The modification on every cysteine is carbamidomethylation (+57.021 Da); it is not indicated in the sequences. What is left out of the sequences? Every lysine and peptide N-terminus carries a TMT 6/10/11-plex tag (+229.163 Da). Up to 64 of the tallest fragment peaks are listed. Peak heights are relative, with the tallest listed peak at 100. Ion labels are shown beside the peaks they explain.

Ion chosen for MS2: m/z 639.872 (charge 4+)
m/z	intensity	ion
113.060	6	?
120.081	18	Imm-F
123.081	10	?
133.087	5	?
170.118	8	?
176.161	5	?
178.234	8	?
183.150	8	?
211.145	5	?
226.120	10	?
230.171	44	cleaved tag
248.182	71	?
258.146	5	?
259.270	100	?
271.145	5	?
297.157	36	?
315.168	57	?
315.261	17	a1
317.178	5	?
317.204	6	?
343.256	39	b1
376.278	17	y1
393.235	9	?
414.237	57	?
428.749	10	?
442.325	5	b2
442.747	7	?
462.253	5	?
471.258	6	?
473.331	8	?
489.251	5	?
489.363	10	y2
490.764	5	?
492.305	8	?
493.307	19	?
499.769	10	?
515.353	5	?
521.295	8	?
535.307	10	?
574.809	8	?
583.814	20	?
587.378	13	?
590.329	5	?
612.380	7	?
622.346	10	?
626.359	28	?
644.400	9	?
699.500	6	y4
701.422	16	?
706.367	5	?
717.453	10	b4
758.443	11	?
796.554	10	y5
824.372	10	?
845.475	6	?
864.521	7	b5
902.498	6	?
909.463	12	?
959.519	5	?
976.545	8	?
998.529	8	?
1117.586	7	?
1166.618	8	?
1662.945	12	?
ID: IVFQFPLYWYSSPPLLK, probability 99%
Mods: only the fixed ones
Formula: C124[13C]8H192N22[15N]2O27
Calculated mass: 2555.4598 Da

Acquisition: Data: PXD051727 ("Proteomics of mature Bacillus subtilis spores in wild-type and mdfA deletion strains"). Taxonomy: Bacillus subtilis PY79. Proteins were cut into peptides with trypsin. MS instrument: Orbitrap Fusion.